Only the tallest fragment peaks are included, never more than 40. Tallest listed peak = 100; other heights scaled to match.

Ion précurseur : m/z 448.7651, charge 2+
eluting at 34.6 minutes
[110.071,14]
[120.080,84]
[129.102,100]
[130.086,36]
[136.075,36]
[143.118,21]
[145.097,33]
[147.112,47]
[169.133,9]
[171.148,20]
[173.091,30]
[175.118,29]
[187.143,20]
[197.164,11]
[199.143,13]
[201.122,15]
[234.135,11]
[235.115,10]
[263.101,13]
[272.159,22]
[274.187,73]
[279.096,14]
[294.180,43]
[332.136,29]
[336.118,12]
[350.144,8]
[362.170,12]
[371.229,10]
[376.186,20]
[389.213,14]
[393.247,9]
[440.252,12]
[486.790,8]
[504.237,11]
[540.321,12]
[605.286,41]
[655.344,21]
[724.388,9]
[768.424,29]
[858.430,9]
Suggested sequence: KLDFVFK (confident)
Modified residues: none | Calculated monoisotopic mass: 895.5167 Da | Backbone bonds with an ion: 6 of 6 | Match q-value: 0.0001 | Observed mass: 895.516 Da | Order not shown by the fragments: none
Peak labels:
[110.071,14] unassigned
[120.080,84] immonium F
[129.102,100] y1-H2O
[130.086,36] y1-NH3
[136.075,36] unassigned
[143.118,21] unassigned
[145.097,33] unassigned
[147.112,47] y1
[169.133,9] unassigned
[171.148,20] unassigned
[173.091,30] unassigned
[175.118,29] unassigned
[187.143,20] unassigned
[197.164,11] unassigned
[199.143,13] unassigned
[201.122,15] unassigned
[234.135,11] unassigned
[235.115,10] unassigned
[263.101,13] unassigned
[272.159,22] unassigned
[274.187,73] unassigned
[279.096,14] unassigned
[294.180,43] y2
[332.136,29] unassigned
[336.118,12] unassigned
[350.144,8] unassigned
[362.170,12] internal DFV
[371.229,10] unassigned
[376.186,20] internal LDF
[389.213,14] unassigned
[393.247,9] y3
[440.252,12] precursor-NH3++
[486.790,8] unassigned
[504.237,11] unassigned
[540.321,12] y4
[605.286,41] unassigned
[655.344,21] y5
[724.388,9] unassigned
[768.424,29] y6
[858.430,9] unassigned
Likely interfering peptide: TAVVVGTITDDVR (3+), giving 173.091 [b2]; 175.118 [y1]; 272.159 [b3]; 274.187 [y2]; 371.229 [b4]; 389.213 [y3]; 504.237 [y4]; 605.286 [y5]

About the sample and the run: The peptides come from proteins digested with trypsin. Data were collected with HCD fragmentation on Orbitrap Exploris 480.